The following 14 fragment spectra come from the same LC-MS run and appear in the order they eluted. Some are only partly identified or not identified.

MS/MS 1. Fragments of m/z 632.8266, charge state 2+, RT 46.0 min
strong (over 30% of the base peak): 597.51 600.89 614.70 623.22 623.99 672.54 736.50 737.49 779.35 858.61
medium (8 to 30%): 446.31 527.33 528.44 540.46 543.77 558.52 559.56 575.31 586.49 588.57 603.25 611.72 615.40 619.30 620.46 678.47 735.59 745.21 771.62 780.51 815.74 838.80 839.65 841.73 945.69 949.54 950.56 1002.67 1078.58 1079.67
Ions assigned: 446.31: y4, 559.56: y5 or y11^2, 575.31: b6-18, 623.99: parent-18^2, 672.54: y6, 771.62: y7, 858.61: y8, 945.69: y9, 1002.67: y10
Shortlist: {"M[Oxidation]N[Deamidated]GSSVLLEAVK": 0.99}
Calculated monoisotopic mass: 1263.6381 Da

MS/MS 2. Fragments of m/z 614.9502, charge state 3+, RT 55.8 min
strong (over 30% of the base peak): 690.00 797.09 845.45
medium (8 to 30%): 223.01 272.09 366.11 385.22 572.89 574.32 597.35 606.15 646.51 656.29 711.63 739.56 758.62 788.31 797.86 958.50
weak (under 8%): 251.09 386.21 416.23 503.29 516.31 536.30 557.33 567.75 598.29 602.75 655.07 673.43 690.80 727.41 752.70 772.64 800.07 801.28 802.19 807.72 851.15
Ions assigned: 223.01: a2, 251.09: b2, 366.11: b3, 385.22: y7^2, 516.31: y9^2, 572.89: y10^2, 646.51: y11^2, 690.00: y12^2, 739.56: y13^2, 797.09: y14^2
Shortlist: {"SYDVSFIN[Deamidated]FNGTNAHR": 0.45, "SYDVSFINFN[Deamidated]GTNAHR": 0.35, "SYDVSFINFNGTN[Deamidated]AHR": 0.20}
Same sequence; the site is what is uncertain.

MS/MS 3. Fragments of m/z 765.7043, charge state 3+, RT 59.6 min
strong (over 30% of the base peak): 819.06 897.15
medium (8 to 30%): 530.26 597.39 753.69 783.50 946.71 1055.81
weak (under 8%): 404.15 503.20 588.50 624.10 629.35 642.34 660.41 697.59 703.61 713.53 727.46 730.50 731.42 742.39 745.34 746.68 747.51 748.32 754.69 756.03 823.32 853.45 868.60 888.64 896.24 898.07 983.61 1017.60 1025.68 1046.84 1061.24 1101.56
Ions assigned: 597.39: y10^2, 642.34: y6-18, 660.41: y6, 823.32: y7, 897.15: y15^2, 1101.56: b9
Shortlist: {"ILTC[Propionamide]TYDGYPSWYANINTK at M+1": 0.60}

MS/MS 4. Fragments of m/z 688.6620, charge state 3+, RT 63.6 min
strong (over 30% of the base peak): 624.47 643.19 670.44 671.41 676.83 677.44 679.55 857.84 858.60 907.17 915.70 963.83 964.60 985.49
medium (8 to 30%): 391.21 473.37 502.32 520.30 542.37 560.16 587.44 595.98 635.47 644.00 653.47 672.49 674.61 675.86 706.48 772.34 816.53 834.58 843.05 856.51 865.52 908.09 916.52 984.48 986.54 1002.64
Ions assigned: 520.30: y5, 542.37: b9-18^2, 595.98: y11^2, 635.47: y6, 643.19: y17^3, 653.47: y12^2, 706.48: y7, 816.53: y8-18, 834.58: y8, 856.51: b7-18, 857.84: y15^2, 915.70: y16^2, 963.83: y17^2 or y9, 984.48: b8-18, 1002.64: b8
Shortlist: {"HPDYVFDQVEQADKTGSK": 0.99}
Calculated monoisotopic mass: 2062.9596 Da

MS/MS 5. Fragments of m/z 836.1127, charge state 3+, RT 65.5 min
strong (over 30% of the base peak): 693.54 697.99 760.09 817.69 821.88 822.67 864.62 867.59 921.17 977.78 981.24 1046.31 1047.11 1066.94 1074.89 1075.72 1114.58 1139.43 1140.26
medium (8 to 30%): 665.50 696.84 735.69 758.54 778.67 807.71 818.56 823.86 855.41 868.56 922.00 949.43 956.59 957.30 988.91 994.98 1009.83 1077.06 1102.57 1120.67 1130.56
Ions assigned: 665.50: b6, 693.54: y13^2, 696.84: b20^3, 697.99: y20^3, 778.67: b7 or b15^2, 807.71: b16^2 or y15^2, 864.62: y17^2, 921.17: y18^2, 949.43: y9, 977.78: y19^2, 994.98: b19^2, 1046.31: y20^2, 1120.67: b11, 1130.56: b22^2
Shortlist: {"STLLHILGGLDTPTHGEVFVDGAR at M+1": 0.90}
Calculated monoisotopic mass: 2504.3023 Da

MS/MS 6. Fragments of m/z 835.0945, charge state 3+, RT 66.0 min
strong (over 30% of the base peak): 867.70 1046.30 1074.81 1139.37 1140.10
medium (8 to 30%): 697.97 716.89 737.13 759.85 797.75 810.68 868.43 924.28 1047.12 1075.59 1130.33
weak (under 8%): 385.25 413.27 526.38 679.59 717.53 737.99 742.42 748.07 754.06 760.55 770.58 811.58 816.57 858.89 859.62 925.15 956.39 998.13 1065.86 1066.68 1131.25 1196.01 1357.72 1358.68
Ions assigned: 413.27: b4, 679.59: y12^2, 697.97: y18^3, 716.89: y19^3, 737.13: y13^2, 759.85: y20^3, 770.58: b7, 797.75: y21^3, 810.68: y14^2, 867.70: y15^2, 924.28: y16^2, 1046.30: y18^2, 1074.81: y19^2, 1130.33: y20-18^2, 1139.37: y20^2, 1196.01: y21^2, 1357.72: y12, 1358.68: y12 13C
Shortlist: {"IIEGPFLNFN[Deamidated]GSIEEVNPEKQK": 0.65, "IIEGPFLNFNGSIEEVN[Deamidated]PEKQK": 0.10}
Same sequence; the site is what is uncertain.

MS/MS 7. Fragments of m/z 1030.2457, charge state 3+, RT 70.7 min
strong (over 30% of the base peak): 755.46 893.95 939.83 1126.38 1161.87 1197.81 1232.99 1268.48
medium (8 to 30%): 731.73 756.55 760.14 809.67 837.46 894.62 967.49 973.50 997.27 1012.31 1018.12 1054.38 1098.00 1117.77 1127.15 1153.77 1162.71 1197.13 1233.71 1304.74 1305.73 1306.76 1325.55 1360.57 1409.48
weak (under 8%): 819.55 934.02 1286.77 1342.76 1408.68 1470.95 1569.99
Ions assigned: 731.73: y14^2, 760.14: y15^2, 809.67: y16^2, 819.55: b10-18, 837.46: b10, 894.62: b11, 939.83: y29^3, 973.50: y30^3, 997.27: y19^2 or b21^2, 1054.38: y20^2, 1098.00: y21^2, 1126.38: y22^2, 1153.77: b24^2, 1161.87: y23^2, 1197.13: y24^2, 1232.99: y25^2, 1268.48: y26^2, 1305.73: y13, 1306.76: y13 13C, 1360.57: y28^2, 1408.68: y29^2, 1470.95: b16, 1569.99: b17
Shortlist: {"VATPALAAAAGSNYLVVGRPILEAPDPLAAAK at M+1": 0.98}
Calculated monoisotopic mass: 3086.7128 Da

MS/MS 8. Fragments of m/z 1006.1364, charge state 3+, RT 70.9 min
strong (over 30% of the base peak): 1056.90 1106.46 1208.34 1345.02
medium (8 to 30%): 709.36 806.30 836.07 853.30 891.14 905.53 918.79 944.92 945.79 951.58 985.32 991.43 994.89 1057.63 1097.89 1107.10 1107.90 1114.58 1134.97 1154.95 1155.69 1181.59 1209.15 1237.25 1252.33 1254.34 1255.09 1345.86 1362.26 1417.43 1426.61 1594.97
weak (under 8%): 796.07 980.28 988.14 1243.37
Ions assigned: 709.36: b7, 796.07: b16^2, 806.30: y6, 853.30: b17^2, 905.53: y7, 918.79: b18^2, 1056.90: b20^2, 1106.46: b21^2, 1134.97: b22^2, 1154.95: y20^2, 1181.59: y9, 1208.34: b23^2, 1345.02: b25^2, 1417.43: b26-18^2, 1426.61: y11
Shortlist: {"HVSNASIKEPN[Deamidated]GGINANMYLVGM[Oxidation]SWYF": 0.60, "HVSNASIKEPNGGIN[Deamidated]ANMYLVGM[Oxidation]SWYF": 0.10}
Same sequence; the site is what is uncertain.

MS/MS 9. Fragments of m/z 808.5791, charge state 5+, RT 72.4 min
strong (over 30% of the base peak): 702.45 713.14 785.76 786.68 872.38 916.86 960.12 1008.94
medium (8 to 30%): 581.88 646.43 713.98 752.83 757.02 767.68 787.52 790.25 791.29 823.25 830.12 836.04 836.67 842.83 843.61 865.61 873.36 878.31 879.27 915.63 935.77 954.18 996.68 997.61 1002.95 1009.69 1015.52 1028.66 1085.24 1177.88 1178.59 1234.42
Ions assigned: 581.88: b9^2, 646.43: b10^2, 713.14: y13^2, 785.76: b20^3, 786.68: y14^2, 790.25: y7, 872.38: b22^3, 916.86: y25^3, 935.77: y17^2, 960.12: y26^3, 1008.94: y27^3, 1015.52: b8, 1177.88: b20^2, 1234.42: b21^2
Shortlist: {"NYHAWDPMFENQTN[Deamidated]GHIINALFPQSNAHNIDLMGK": 0.45, "NYHAWDPMFENQTNGHIIN[Deamidated]ALFPQSNAHNIDLMGK": 0.10, "NYHAWDPMFEN[Deamidated]QTNGHIINALFPQSNAHNIDLMGK": 0.10, "NYHAWDPMFENQTNGHIINALFPQSNAHN[Deamidated]IDLMGK": 0.05}
Same sequence; the site is what is uncertain.

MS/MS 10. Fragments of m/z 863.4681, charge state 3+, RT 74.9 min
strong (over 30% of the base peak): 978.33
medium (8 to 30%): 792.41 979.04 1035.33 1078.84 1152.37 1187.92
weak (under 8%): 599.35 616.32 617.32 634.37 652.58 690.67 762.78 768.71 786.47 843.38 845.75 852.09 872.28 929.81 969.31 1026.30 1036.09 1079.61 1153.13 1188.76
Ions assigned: 652.58: y18^3, 768.71: y21^3, 792.41: y22^3, 929.81: y17^2, 978.33: y18^2, 1035.33: y19^2, 1078.84: y20^2, 1152.37: y21^2, 1187.92: y22^2
Shortlist: {"TIAFSNPN[Deamidated]GQVTITLSAVEDLIKR": 0.65}

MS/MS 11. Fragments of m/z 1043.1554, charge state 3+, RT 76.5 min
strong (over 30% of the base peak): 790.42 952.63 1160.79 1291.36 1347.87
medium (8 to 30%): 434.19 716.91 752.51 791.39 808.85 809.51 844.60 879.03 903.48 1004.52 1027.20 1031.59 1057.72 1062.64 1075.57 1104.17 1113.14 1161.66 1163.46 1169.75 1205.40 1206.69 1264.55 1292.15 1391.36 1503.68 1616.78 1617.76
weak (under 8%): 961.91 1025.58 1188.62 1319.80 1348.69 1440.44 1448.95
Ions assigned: 434.19: y4, 716.91: b14^2, 752.51: b15^2, 790.42: y7, 791.39: y7 13C, 808.85: b16^2, 844.60: b17^2, 879.03: b18-18^2, 903.48: y8, 952.63: b19-18^2, 961.91: b19^2, 1004.52: y9, 1027.20: b20^2, 1031.59: y20-18^2 or b10-17, 1062.64: b21^2, 1075.57: y10, 1104.17: b22-18^2, 1113.14: b22^2, 1160.79: b23-18^2, 1163.46: b11, 1169.75: b23^2, 1188.62: y11-18, 1206.69: y11, 1264.55: b12, 1291.36: b25^2, 1319.80: y25-18^2, 1347.87: b26^2, 1391.36: b27^2, 1448.95: b28^2, 1503.68: b15, 1616.78: b16, 1617.76: b16 13C
Shortlist: {"M[Oxidation]GPGIMNT[Dehydrated]FTDTPAAIASFMATLNEISDGR": 0.10, "MGPGIM[Oxidation]NTFTDT[Dehydrated]PAAIASFMATLNEISDGR": 0.10, "MGPGIM[Oxidation]NTFTD[Dehydrated]TPAAIASFMATLNEISDGR": 0.05, "MGPGIM[Oxidation]NT[Dehydrated]FTDTPAAIASFMATLNEISDGR": 0.05}
Same sequence; the site is what is uncertain.

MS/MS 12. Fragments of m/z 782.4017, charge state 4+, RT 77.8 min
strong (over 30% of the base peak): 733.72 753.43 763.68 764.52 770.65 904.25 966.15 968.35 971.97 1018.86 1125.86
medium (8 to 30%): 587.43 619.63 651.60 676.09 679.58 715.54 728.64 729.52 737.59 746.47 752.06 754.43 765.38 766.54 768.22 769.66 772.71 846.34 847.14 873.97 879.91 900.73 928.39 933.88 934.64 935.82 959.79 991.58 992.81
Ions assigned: 768.22: y6, 847.14: y14^2, 904.25: y15^2, 934.64: y25^3, 968.35: y16^2, 991.58: b10, 1018.86: y17^2, 1125.86: y19^2 or y9
Shortlist: {"VLLYGTASADVTQDIIDLLN[Deamidated]NQYKQDSK": 0.30, "VLLYGTASADVTQDIIDLLNN[Deamidated]QYKQDSK": 0.30, "VLLYGTASADVTQDIIDLLNNQ[Deamidated]YKQDSK": 0.10, "VLLYGTASADVTQDIIDLLNNQYKQ[Deamidated]DSK": 0.10}
Same sequence; the site is what is uncertain.

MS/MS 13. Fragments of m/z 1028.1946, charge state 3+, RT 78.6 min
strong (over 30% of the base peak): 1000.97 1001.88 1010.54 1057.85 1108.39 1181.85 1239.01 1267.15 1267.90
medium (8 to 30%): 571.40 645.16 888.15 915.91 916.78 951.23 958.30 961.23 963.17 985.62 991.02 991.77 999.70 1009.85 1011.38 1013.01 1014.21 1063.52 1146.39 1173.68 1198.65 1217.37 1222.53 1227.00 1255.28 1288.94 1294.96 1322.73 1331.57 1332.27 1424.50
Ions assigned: 571.40: y10^2 or y15-18^3, 645.16: y11^2, 915.91: y16^2, 1000.97: y18^2, 1010.54: b19-18^2, 1057.85: y19^2, 1063.52: b10-18, 1108.39: y20^2, 1181.85: y21^2, 1239.01: y22^2, 1267.15: y23^2, 1331.57: y24^2, 1424.50: y26^2
Shortlist: {"SFDAQGNFTIGITEQAIFPEVDVDKIAR at M+1": 0.85}
Calculated monoisotopic mass: 3080.5455 Da

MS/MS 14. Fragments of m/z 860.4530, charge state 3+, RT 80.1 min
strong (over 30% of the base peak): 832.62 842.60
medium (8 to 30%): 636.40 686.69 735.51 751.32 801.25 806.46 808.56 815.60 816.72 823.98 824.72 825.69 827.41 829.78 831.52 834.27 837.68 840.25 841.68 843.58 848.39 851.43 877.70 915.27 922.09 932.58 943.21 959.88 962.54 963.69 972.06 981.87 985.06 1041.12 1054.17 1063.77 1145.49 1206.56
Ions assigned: 636.40: y6, 735.51: y7, 751.32: y15^2, 801.25: b7, 832.62: y16^2, 837.68: b15^2, 962.54: y10, 963.69: y10 13C, 972.06: b18^2, 1206.56: b10
Shortlist: {"WVEIDASLYEPIAQ[Deamidated]GAVVLAYAAK at M+1": 0.80, "WVEIDASLYEPIAQGAVVLAYAAK at M+2": 0.05}
Either deamidation, or the instrument picked a heavier isotope.

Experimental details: Experimental condition: run type: fraction series; organism: Methanosaeta and Candidatus Velamenicoccus archaeovorus (enrichment culture); material: cells; medium: methanogenic medium with limonene as carbon source; fraction: gel slice 10. Cleavage enzyme: trypsin. Fragmentation by CID; spectra measured on LTQ Orbitrap Velos. Expect fragment mass errors of up to 0.5 m/z.